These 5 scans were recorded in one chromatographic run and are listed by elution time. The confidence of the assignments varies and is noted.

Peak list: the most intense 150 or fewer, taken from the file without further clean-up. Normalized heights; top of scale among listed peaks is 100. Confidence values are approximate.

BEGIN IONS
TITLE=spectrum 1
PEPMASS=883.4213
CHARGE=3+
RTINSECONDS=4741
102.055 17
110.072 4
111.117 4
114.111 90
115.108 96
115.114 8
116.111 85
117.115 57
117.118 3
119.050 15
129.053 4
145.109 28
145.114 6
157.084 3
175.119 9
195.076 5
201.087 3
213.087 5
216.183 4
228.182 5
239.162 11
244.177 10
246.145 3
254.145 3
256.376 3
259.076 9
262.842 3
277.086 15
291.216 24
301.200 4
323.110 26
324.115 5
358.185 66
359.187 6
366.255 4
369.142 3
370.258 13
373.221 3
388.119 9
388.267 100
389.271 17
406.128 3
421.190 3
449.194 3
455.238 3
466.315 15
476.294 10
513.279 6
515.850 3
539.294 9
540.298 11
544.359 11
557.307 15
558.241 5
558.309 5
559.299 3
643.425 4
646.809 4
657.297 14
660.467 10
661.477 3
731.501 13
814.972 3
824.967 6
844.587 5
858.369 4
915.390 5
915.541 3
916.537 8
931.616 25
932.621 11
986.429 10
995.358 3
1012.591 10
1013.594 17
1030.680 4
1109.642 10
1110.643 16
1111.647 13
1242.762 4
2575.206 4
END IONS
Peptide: (itraq4)-SGS(ph)PSDNSGAEEM(ox)EVSLAK(itraq4)PK(itraq4)
Match probability: 90%
Other candidates: (itraq4)-S(ph)GSPSDNSGAEEM(ox)EVSLAK(itraq4)PK(itraq4) (prob. 5%)
The fragments leave the site open.
Assignments, assuming the first: 388.267 y2, 115.108 reporter, 114.111 reporter, 116.111 reporter, 358.185 b3-H3PO4, 117.115 reporter, 145.109 whole tag, 931.616 y6, 291.216 y1, 102.055 imm(E), 389.271 y2 isotope, 277.086 internal-EM(ox), 466.315 y6^2+, 657.297 b6-H3PO4, 370.258 y2-H2O, 731.501 y4, 932.621 y6 isotope, 544.359 internal-SLAK(itraq4), 660.467 y3, 986.429 b10-H3PO4, 259.076 internal-EM(ox)-H2O, 388.119 internal-EEM(ox)-H2O, 115.114 reporter, 359.187 b3-H3PO4 isotope, 844.587 y5, 915.390 b9-H3PO4, 366.255 y4^2+, 1242.762 y9-CH4SO, 858.369 b8-H3PO4, 1030.680 y7, 995.358 b9-H2O, 515.850 y7^2+, 455.238 b4-H3PO4, 201.087 internal-AE, 117.118 reporter, 406.128 internal-EEM(ox)

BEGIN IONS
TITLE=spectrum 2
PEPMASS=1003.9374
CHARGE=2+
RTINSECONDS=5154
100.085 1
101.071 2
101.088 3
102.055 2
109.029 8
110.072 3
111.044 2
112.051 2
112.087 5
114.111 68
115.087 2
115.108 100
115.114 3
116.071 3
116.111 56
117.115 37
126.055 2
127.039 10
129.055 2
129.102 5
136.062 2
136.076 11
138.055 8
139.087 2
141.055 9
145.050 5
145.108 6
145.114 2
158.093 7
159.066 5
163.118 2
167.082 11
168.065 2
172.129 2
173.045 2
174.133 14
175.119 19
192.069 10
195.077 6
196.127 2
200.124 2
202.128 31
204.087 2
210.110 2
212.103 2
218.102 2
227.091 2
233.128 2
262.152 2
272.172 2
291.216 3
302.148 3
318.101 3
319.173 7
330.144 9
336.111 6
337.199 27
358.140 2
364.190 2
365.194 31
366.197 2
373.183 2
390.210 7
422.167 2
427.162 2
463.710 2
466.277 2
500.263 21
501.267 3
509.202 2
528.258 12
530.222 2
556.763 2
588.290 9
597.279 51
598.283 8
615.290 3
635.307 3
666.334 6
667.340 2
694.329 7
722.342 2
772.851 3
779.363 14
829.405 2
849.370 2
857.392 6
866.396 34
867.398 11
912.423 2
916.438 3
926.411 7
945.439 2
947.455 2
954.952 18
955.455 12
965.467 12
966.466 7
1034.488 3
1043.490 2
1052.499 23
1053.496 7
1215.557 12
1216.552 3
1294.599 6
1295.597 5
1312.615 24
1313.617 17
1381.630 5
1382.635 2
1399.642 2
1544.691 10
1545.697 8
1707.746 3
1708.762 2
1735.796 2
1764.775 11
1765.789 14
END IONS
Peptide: (itraq4)-GYYS(ph)PYSVSGSGSTAGSR
Match probability: 99%
Assignments: 115.108 reporter, 114.111 reporter, 116.111 reporter, 597.279 b4-H3PO4, 117.115 reporter, 866.396 y10, 202.128 b1, 365.194 b2, 337.199 a2, 1312.615 y14, 1052.499 y12, 500.263 a3, 175.119 y1, 954.952 parent-H3PO4^2+, 1313.617 y14 isotope, 779.363 y9, 174.133 a1, 955.455 parent-H3PO4^2+ isotope, 1215.557 y13, 965.467 y11, 528.258 b3, 136.076 imm(Y), 867.398 y10 isotope, 1544.691 y16-H3PO4, 1545.697 y16-H3PO4 isotope, 598.283 b4-H3PO4 isotope, 1053.496 y12 isotope, 158.093 y1-NH3, 966.466 y11 isotope, 694.329 b5-H3PO4, 390.210 y4, 319.173 y3, 145.108 whole tag, 1294.599 y14-H2O, 857.392 b6-H3PO4, 1381.630 y15-H3PO4, 1295.597 y14-H2O isotope, 112.087 imm(R-NH3), 772.851 y16-H3PO4^2+, 635.307 y7, 302.148 y3-NH3, 1707.746 y17-H3PO4, 1034.488 y12-H2O, 1216.552 y13 isotope, 115.114 reporter, 501.267 a3 isotope, 722.342 y8, 262.152 y2, 1708.762 y17-H3PO4 isotope, 373.183 y4-NH3, 1382.635 y15-H3PO4 isotope, 1043.490 b8-H3PO4, 947.455 y11-H2O, 849.370 y10-NH3, 366.197 b2 isotope

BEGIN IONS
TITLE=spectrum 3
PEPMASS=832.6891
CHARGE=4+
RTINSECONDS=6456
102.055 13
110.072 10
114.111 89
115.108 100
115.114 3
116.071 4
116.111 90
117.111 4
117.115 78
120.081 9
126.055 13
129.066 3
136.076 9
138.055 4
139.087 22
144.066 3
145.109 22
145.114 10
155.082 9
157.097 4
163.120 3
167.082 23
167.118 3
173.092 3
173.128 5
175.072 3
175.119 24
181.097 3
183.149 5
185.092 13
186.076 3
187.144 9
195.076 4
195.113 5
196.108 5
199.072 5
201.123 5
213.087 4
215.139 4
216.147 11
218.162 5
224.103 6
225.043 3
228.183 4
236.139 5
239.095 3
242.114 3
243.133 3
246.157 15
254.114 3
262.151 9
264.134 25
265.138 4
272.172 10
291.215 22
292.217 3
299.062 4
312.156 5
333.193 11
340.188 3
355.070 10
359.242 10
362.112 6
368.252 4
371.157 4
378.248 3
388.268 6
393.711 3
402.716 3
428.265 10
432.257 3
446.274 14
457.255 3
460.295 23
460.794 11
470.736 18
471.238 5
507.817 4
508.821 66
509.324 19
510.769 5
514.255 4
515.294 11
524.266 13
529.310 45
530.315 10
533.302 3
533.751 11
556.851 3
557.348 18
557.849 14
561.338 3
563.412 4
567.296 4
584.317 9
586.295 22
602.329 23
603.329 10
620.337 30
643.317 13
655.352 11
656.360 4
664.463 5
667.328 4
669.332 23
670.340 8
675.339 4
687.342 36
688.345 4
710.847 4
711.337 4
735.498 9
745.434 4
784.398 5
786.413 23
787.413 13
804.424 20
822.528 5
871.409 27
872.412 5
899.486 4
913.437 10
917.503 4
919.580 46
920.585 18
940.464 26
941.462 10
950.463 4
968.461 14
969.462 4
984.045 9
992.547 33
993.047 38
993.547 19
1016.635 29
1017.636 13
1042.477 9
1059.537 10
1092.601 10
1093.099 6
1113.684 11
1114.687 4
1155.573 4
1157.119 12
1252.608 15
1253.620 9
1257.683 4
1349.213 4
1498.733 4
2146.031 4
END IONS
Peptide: (itraq4)-TISSSPSIESLPGGREFTGS(ph)PPPSATK(itraq4)K(itraq4)
Match probability: 80%
Other candidates: (itraq4)-TISSSPSIESLPGGREFT(ph)GSPPPSATK(itraq4)K(itraq4) (prob. 15%)
The fragments leave the site open.
Assignments, assuming the first: 115.108 reporter, 116.111 reporter, 114.111 reporter, 117.115 reporter, 508.821 y7^2+, 919.580 y6, 993.047 y17-H3PO4^2+ isotope, 992.547 y17-H3PO4^2+, 620.337 b5, 1016.635 y7, 786.413 b7-H2O, 460.295 y6^2+, 602.329 b5-H2O, 291.215 y1, 145.109 whole tag, 804.424 b7, 993.547 y17-H3PO4^2+ 2nd isotope, 509.324 y7^2+ isotope, 920.585 y6 isotope, 557.348 y8^2+, 246.157 b1, 557.849 y8^2+ isotope, 446.274 b3, 102.055 imm(E), 1017.636 y7 isotope, 787.413 b7-H2O isotope, 1157.119 y20-H3PO4^2+, 515.294 b4-H2O, 460.794 y6^2+ isotope, 1113.684 y8, 603.329 b5-H2O isotope, 359.242 b2, 428.265 b3-H2O, 1092.601 y19-H3PO4^2+, 120.081 imm(F), 735.498 y4, 362.112 internal-S(ph)PP, 1093.099 y19-H3PO4^2+ isotope, 822.528 y5, 664.463 y3, 218.162 a1, 917.503 b8, 1114.687 y8 isotope, 117.111 reporter, 563.412 y2, 368.252 y4^2+, 514.255 internal-PSIES, 115.114 reporter, 533.302 b4, 292.217 y1 isotope

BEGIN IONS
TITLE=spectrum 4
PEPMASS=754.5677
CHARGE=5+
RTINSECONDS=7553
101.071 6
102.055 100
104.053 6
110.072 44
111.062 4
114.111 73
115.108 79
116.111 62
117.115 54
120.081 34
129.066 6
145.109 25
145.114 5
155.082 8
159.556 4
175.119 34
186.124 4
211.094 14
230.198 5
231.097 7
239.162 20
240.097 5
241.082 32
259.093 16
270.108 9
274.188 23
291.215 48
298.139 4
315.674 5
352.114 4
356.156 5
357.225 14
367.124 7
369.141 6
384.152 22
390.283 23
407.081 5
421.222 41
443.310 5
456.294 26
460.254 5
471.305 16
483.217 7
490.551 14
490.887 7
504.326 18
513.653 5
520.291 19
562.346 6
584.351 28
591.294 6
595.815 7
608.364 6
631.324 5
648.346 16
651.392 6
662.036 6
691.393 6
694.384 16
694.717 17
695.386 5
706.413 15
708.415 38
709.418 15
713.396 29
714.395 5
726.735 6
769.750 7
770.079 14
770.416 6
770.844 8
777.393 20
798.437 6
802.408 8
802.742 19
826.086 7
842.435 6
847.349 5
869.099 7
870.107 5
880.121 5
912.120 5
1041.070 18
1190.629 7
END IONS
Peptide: (itraq4)-IVNHLEK(itraq4)ESQEFLRS(ph)PEAEEEEEQVM(ox)VR
Match probability: 95%
Assignments: 102.055 imm(E), 115.108 reporter, 114.111 reporter, 116.111 reporter, 117.115 reporter, 110.072 imm(H), 421.222 y3, 175.119 y1, 120.081 imm(F), 713.396 y6-CH4SO, 584.351 y5-CH4SO, 456.294 y4-CH4SO, 145.109 whole tag, 274.188 y2, 777.393 y6, 520.291 y4, 802.742 b17^3+ isotope, 1041.070 b15-H3PO4^2+, 471.305 b3, 648.346 y5, 357.225 y3-CH4SO, 802.408 b17^3+, 869.099 b19^3+, 826.086 b18^3+, 608.364 b4, 104.053 imm(M), 798.437 b11^2+, 842.435 y7-CH4SO, 101.071 imm(Q), 912.120 b20^3+, 443.310 a3, 631.324 y5-NH3, 714.395 y6-CH4SO isotope, 230.198 a1, 298.139 internal-PEA

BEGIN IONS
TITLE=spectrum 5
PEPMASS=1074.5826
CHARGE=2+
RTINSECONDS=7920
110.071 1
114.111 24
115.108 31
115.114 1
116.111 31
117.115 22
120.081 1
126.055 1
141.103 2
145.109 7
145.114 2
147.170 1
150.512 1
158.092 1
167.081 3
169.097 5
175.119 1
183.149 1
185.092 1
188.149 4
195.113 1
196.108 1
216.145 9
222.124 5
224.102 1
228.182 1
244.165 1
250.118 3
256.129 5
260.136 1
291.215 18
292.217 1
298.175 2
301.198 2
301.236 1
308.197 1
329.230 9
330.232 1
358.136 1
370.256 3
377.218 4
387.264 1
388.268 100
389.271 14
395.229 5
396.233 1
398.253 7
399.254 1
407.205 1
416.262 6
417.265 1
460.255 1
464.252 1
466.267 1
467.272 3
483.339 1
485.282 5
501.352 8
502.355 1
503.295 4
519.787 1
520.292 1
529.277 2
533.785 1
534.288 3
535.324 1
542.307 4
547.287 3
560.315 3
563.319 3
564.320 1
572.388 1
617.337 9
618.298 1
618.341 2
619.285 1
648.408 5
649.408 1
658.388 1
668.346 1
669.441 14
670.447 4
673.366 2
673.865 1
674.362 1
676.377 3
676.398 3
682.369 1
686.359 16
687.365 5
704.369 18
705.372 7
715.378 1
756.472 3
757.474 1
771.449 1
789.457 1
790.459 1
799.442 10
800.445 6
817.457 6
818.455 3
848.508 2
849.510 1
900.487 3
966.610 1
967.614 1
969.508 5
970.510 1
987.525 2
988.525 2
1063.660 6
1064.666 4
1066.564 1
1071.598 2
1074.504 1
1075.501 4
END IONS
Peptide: (itraq4)-ALSSGGSITS(ph)PPLSPALPK(itraq4)
Match probability: 75%
Other candidates: (itraq4)-ALSSGGSIT(ph)SPPLSPALPK(itraq4) (prob. 20%)
The fragments leave the site open.
Assignments, assuming the first: 388.268 y2, 115.108 reporter, 116.111 reporter, 114.111 reporter, 117.115 reporter, 291.215 y1, 704.369 b7, 686.359 b7-H2O, 669.441 y5, 389.271 y2 isotope, 799.442 b8-H2O, 329.230 b2, 216.145 b1, 617.337 b6, 501.352 y3, 145.109 whole tag, 398.253 b3-H2O, 705.372 b7 isotope, 817.457 b8, 800.445 b8-H2O isotope, 416.262 b3, 1063.660 y9, 169.097 internal-PA, 485.282 b4-H2O, 395.229 internal-PPLS, 687.365 b7-H2O isotope, 256.129 internal-SPA, 670.447 y5 isotope, 188.149 a1, 503.295 b4, 542.307 b5-H2O, 1064.666 y9 isotope, 560.315 b5, 756.472 y6, 676.377 a7, 370.256 y2-H2O, 167.081 internal-SP-H2O, 900.487 b9-H2O, 563.319 internal-PPLSPA, 818.455 b8 isotope, 618.341 b6 isotope, 987.525 b10-H3PO4, 988.525 b10-H3PO4 isotope, 141.103 internal-PA-CO, 298.175 internal-PLS, 966.610 y8, 301.236 a2, 308.197 internal-PPL, 185.092 internal-SP, 757.474 y6 isotope, 483.339 y3-H2O, 789.457 a8, 115.114 reporter, 564.320 internal-PPLSPA isotope, 967.614 y8 isotope, 292.217 y1 isotope, 790.459 a8 isotope, 396.233 internal-PPLS isotope, 466.267 internal-PLSPA, 399.254 b3-H2O isotope, 330.232 b2 isotope, 572.388 y4, 195.113 internal-PP, 502.355 y3 isotope, 417.265 b3 isotope

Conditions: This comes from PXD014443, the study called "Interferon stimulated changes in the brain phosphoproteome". Taxon: Mus musculus. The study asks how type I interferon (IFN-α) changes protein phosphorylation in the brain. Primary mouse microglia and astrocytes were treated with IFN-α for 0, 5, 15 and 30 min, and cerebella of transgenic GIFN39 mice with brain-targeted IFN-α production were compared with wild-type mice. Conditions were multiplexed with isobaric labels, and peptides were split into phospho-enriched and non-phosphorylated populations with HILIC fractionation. Sample conditions: material: primary astrocytes; extract: singly phosphorylated peptides; fraction: 2. Enzyme used for proteolysis: trypsin. The measurements were made on Q Exactive.